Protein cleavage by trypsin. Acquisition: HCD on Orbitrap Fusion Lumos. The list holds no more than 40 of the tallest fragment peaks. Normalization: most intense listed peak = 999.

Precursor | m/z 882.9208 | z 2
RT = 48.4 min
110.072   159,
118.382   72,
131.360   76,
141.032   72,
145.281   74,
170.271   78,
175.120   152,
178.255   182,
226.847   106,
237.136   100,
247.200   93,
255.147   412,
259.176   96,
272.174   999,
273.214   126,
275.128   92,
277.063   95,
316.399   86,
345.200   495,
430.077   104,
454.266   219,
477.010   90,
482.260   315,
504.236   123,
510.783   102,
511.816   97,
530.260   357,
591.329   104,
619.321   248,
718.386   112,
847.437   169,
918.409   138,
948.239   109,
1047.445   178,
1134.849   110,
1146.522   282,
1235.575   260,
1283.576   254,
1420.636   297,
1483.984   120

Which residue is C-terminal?
The residue is arginine (R).

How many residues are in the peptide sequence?
12 residues long.

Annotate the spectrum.
- y1, 175.12
- y2, 272.17
- y4, 530.26
- y7, 918.41
- y8, 1047.45
- y9, 1146.52
- y10, 1283.58
- y11, 1420.64
- b1, 345.20
- b2, 482.26
- b3, 619.32
- b4, 718.39
- b5, 847.44
- b6 2+, 504.24
- b8, 1235.58
- y2-NH3, 255.15
- a2, 454.27
- a3, 591.33
- HV internal, 237.14
- HH internal, 275.13
- H immonium, 110.07

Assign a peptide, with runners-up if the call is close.
(tmt)-DHHVEC(cam)IDEEPR [99%]